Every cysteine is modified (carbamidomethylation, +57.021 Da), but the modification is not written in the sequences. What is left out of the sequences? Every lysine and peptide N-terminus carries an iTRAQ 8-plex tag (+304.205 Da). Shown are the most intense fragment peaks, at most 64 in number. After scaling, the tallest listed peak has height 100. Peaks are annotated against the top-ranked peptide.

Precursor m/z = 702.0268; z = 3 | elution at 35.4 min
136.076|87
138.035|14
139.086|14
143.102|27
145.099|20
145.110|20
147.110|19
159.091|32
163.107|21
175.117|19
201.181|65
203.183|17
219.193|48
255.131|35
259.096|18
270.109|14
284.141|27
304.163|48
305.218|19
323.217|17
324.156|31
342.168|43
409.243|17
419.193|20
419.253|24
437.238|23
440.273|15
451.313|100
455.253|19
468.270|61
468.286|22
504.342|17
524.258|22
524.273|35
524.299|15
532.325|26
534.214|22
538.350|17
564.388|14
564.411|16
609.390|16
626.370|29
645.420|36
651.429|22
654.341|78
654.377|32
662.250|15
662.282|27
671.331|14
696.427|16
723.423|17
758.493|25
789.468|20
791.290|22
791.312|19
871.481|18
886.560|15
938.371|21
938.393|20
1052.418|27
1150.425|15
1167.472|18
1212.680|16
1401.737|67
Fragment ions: 136.076 [imm. Y], 159.091 [imm. W], 440.273 [a1], 451.313 [y1], 468.270 [b1], 564.411 [y2], 626.370 [a2], 651.429 [y3], 723.423 [a3]
Peptide call: YWPWEDGTNSLK
Reliability: 90%
Modified residues: only the fixed ones
Molecular formula: C84[13C]14H142N22[15N]2O27
Calculated mass: 2103.0887 Da
Share of listed intensity explained: 22%
Neutral mass: 2103.059 Da
Residues the ladder does not order: W2-N9

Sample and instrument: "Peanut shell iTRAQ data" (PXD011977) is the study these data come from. Sample source (organism): Arachis hypogaea. The sample: run type: fraction series; material: shell; extract: high-pH reversed-phase peptide fraction; itraq channels: mixed treatment conditions. Protease for the digest: trypsin. Instrument: TripleTOF 5600.